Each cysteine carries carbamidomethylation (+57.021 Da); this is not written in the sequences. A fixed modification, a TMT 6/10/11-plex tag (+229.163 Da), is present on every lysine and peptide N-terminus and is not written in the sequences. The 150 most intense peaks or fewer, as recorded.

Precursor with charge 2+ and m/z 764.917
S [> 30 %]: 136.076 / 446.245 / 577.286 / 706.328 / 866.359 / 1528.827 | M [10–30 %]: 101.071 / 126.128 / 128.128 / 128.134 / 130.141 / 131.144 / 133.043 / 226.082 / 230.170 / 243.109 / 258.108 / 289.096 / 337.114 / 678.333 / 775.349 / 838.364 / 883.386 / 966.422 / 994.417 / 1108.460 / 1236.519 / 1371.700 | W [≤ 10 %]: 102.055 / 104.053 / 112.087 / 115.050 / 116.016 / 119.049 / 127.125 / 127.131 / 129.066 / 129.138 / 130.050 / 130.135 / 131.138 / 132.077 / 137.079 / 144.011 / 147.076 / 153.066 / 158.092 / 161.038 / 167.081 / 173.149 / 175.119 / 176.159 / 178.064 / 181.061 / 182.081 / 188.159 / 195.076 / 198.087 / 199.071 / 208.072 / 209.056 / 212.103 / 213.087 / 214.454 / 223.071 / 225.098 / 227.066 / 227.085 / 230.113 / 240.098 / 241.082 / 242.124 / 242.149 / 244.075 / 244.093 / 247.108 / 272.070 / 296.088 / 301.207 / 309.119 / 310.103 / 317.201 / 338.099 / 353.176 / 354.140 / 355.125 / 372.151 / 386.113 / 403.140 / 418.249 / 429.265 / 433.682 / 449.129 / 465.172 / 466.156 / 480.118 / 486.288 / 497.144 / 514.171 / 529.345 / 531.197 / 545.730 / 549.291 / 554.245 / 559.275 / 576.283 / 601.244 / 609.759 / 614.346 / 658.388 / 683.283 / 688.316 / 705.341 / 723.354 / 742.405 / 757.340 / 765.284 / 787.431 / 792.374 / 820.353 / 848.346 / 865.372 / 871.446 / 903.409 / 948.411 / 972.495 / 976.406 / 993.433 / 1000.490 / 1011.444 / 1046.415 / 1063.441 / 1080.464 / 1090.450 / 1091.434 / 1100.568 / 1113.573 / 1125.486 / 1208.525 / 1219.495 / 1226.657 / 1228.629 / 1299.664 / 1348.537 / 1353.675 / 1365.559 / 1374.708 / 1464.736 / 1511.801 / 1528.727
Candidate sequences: {"AQGQQEELLQR": 0.90}
Calculated mass: 1527.8208 Da; From protein: Serine/threonine-protein kinase MRCK gamma (CDC42BPG, Q6DT37); Protein's organism: Homo sapiens; Neutral mass: 1527.819 Da; Order not shown by the fragments: none
Annotation: {"175.119": "y1", "529.345": "y4", "658.388": "y5", "787.431": "y6", "1100.568": "y9", "1228.629": "y10", "301.207": "b1", "429.265": "b2", "486.288": "b3", "614.346": "b4", "742.405": "b5", "871.446": "b6", "1000.490": "b7", "1113.573": "b8", "1226.657": "b9", "158.092": "y1-NH3", "972.495": "a7", "1528.827": "prec", "101.071": "imm(Q)", "102.055": "imm(E)", "112.087": "imm(R-NH3)", "230.170": "intact tag", "126.128": "tag reporter", "127.125": "tag reporter", "127.131": "tag reporter", "128.128": "tag reporter", "128.134": "tag reporter", "129.138": "tag reporter", "130.135": "tag reporter", "130.141": "tag reporter", "131.138": "tag reporter", "131.144": "tag reporter"}

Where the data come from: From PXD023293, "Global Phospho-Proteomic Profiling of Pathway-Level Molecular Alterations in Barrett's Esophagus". The sample is from Homo sapiens. Recorded for this sample: material: esophageal biopsy; multiplexed: Barrett's esophagus, paired adjacent normal and non-Barrett's control biopsies. The digesting enzyme was trypsin. Mass spectrometer used: Q Exactive HF-X. Fragment m/z values are singly charged equivalents where a charge could be assigned, and as recorded otherwise.